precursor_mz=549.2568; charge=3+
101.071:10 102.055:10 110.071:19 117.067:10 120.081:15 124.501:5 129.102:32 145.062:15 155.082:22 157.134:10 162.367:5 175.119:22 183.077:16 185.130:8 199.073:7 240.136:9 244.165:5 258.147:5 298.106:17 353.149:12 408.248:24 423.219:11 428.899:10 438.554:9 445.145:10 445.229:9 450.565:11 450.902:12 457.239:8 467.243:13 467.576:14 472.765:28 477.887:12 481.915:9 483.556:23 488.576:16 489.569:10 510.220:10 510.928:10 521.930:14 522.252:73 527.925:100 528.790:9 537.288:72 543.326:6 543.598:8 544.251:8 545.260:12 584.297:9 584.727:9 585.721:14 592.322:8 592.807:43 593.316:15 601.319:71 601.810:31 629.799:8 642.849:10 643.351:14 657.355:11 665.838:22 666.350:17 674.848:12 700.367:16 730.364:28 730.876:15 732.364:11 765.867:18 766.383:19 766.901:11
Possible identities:
#1 (pyro)-QADM(ox)QEEKNRIER 0.99
Mods: cyclisation to pyroglutamate on the N-terminus and oxidation on M4
Formula: C65H108N22O26S
Monoisotopic mass: 1644.7526 Da
Mass error: -2.4 ppm
Explained intensity: 41%
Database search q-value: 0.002
Protein: Puromycin-sensitive aminopeptidase (NPEPPS, P55786)
Location: 769-781
Protein's organism: Homo sapiens
Fragment annotation:
immonium Q 101.071
immonium E 102.055
a2 155.082
y1 175.119
b2 183.077
b3 298.106
y6²⁺ 408.248
b4 445.145
y7²⁺ 472.765
parent-CH4SO³⁺ 527.925
y8²⁺ 537.288
y9-H2O²⁺ 592.322
y9-NH3²⁺ 592.807
y9²⁺ 601.319
y10-H2O²⁺ 665.838
y10²⁺ 674.848
y11²⁺ 732.364

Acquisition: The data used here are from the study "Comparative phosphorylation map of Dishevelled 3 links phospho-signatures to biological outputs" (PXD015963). The material is from Homo sapiens. Sample conditions: strain: HEK293T; material: cells, anti-FLAG immunoprecipitate (DVL3 gel band); genotype: FLAG-DVL3 overexpression; treatment: control (empty vector pcDNA3); extract: TiO2 phosphopeptide enrichment. enzyme=trypsin. Fragmentation: HCD; instrument: LTQ Orbitrap Elite.